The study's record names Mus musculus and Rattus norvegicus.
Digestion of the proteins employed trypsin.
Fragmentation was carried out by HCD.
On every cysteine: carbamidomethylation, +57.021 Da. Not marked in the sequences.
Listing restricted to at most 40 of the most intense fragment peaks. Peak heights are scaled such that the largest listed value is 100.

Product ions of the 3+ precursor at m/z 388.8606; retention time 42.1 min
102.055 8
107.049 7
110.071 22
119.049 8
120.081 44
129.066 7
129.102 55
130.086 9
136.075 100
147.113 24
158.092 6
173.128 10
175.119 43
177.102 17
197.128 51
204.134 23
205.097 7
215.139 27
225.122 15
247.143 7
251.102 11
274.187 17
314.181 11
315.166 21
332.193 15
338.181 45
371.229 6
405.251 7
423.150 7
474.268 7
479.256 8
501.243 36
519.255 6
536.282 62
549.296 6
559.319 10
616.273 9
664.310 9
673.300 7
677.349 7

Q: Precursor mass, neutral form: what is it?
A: From (m/z − 1.00728) × 3 we get 1163.560 Da.

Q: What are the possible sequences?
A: KIYSGDYYR [confident]

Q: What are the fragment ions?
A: 136.075 [imm Y], 158.092 [y1-NH3], 175.119 [y1], 338.181 [y2], 405.251 [b3], 423.150 [YSGD internal], 474.268 [b4-H2O], 501.243 [y3], 549.296 [b5], 616.273 [y4], 673.300 [y5]

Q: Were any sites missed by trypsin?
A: The sequence shows 1: after K1.

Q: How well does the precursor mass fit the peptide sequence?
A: We calculate m/z 388.8610, so the error is -1.0 ppm.

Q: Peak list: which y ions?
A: y1, y2, y3, y4 and y5.

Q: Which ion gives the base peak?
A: The signal at m/z 136.075 corresponds to imm Y, namely the immonium ion of tyrosine.